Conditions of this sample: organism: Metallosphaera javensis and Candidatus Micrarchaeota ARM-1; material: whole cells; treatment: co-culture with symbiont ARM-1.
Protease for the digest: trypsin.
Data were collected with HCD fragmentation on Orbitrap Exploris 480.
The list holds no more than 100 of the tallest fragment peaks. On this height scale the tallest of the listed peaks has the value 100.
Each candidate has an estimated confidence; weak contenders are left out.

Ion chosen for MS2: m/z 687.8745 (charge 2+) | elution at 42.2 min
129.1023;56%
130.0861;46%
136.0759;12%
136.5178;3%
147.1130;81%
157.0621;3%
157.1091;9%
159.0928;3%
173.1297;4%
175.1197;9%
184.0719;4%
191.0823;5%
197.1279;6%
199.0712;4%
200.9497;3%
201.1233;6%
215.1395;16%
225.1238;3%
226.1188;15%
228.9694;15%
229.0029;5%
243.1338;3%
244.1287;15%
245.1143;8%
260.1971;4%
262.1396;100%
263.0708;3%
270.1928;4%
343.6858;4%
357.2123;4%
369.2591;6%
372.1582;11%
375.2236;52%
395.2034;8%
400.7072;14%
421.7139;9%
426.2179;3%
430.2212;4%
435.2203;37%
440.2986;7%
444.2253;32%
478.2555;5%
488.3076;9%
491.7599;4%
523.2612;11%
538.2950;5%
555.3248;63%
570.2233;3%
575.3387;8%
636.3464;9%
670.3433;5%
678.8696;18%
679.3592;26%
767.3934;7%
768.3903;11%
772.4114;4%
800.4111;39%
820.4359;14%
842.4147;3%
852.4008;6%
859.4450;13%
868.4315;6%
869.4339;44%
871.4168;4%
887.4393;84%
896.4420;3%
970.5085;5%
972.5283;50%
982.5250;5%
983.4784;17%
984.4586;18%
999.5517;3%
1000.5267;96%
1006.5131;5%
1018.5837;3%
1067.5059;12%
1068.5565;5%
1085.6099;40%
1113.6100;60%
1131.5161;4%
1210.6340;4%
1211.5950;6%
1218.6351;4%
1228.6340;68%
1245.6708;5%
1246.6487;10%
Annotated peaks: 147.1130 [y1]; 262.1396 [y2]; 375.2236 [y3]; 488.3076 [y4]; 575.3387 [y5]; 1218.6351 [y11]; 270.1928 [b2]; 369.2591 [b3]; 440.2986 [b4]; 555.3248 [b5]; 343.6858 [b6²⁺]; 800.4111 [b7]; 400.7072 [b7²⁺]; 887.4393 [b8]; 444.2253 [b8²⁺]; 1000.5267 [b9]; 1113.6100 [b10]; 1228.6340 [b11]; 129.1023 [y1-H2O]; 130.0861 [y1-NH3]; 244.1287 [y2-H2O]; 245.1143 [y2-NH3]; 357.2123 [y3-H2O]; 538.2950 [b5-NH3]; 869.4339 [b8-H2O]; 435.2203 [b8-H2O²⁺]; 491.7599 [b9-H2O²⁺]; 1210.6340 [b11-H2O]; 1211.5950 [b11-NH3]; 772.4114 [a7]; 859.4450 [a8]; 972.5283 [a9]; 1085.6099 [a10]; 678.8696 [p-H2O²⁺]; 679.3592 [p-NH3²⁺]; 173.1297 [internal-SL-CO]; 201.1233 [internal-SL]
Putative peptide: RIVADMNSLLDK
Conf.: 99%
Molecular formula: C58H103N17O19S
Calculated mass: 1373.7337 Da
Matched intensity: 77%
Bond coverage: 11 of 11
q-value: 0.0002
Neutral mass: 1373.734 Da
Order not shown by the fragments: none
Likely co-fragmented peptide: EIM(ox)DTMLQGYR, 2+, precursor 686.82. Ions: 175.1197 [y1]; 243.1338 [b2]; 395.2034 [y3]; 523.2612 [y4]; 636.3464 [y5]; 868.4315 [y7]